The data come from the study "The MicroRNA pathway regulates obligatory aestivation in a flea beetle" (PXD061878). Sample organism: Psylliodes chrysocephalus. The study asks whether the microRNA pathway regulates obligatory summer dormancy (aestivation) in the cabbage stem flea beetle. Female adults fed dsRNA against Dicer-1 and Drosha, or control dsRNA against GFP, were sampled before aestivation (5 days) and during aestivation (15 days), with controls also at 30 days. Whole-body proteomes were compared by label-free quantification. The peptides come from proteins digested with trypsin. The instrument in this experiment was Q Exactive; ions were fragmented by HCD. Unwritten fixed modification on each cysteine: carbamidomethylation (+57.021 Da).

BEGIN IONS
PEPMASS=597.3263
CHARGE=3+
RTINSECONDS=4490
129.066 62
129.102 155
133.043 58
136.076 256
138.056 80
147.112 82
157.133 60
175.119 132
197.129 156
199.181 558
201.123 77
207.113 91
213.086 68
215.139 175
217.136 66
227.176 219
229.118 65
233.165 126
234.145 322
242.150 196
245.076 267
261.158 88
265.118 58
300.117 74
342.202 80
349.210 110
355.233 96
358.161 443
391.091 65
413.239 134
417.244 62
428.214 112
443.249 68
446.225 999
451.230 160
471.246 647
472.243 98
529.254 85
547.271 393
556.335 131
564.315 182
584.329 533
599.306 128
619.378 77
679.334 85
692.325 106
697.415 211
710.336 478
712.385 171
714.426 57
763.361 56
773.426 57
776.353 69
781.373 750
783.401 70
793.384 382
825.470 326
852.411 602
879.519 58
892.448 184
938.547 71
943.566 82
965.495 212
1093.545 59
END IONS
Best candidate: LIDEIIQIAAYTPDSK - near certain, 99%
Monoisotopic mass: 1788.9509 Da; Error: +3.4 ppm; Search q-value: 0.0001; Protein's organism: Psylliodes chrysocephalus; Precursor neutral mass: 1788.957 Da; Residues whose order the peaks leave open: P13-D14
Peak annotations:
446.225: y4
781.373: y7
471.246: b4
852.411: y8
199.181: a2
584.329: b5
710.336: y6
358.161: internal-IDE
547.271: y5
825.470: b7
234.145: y2
245.076: internal-DE
136.076: imm Y
227.176: b2
965.495: y9
697.415: b6
242.150: internal-IQ
129.102: y1-H2O
556.335: a5
428.214: y4-H2O
692.325: y6-H2O
355.233: internal-IIQ
147.112: y1
342.202: b3
201.123: internal-ID-CO
300.117: internal-PDS
443.249: a4
213.086: internal-PD
229.118: internal-ID
1093.545: y10
265.118: internal-YT
763.361: y7-H2O